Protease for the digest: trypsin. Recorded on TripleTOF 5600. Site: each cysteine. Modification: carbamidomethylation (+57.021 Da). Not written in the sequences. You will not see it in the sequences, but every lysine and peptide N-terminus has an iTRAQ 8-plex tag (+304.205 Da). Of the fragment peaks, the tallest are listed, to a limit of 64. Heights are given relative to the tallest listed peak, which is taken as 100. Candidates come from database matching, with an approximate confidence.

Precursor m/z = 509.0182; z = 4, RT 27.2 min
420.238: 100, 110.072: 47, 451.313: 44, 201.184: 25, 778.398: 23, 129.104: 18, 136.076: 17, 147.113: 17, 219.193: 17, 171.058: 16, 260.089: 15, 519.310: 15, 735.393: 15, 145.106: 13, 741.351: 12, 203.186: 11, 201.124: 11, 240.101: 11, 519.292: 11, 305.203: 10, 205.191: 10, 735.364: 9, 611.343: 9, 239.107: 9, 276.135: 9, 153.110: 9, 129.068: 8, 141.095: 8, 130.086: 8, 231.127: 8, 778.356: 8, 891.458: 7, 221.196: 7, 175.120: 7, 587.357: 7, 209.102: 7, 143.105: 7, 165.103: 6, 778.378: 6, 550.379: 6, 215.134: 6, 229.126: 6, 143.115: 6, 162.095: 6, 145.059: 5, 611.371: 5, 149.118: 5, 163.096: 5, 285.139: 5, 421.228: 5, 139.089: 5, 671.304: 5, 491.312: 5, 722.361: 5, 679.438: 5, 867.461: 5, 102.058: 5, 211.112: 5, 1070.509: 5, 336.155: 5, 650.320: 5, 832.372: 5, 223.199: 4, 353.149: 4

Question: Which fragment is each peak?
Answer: 451.31 y1 +K | 611.34 y2 +C | 867.46 y4 +QQ | 420.24 b1 +D | 519.31 b2 +V | 778.40 b5 +SGD | 891.46 b6 +I | 491.31 a2 | 260.09 int SGD

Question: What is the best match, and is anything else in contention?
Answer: DVSGDIFQQQCK
Posterior probability: 99%

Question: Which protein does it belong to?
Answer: Glucose-6-phosphate 1-dehydrogenase (G6PD, A0ABI7VT67), residues 415 to 426.

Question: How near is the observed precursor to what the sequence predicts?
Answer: Referenced to the computed m/z of 509.0200, the error is -3.5 ppm.

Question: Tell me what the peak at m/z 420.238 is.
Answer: The ion b1 gives the peak at m/z 420.238; it corresponds to the first residue (D), charge 1+.

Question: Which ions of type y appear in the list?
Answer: y1, y2 and y4.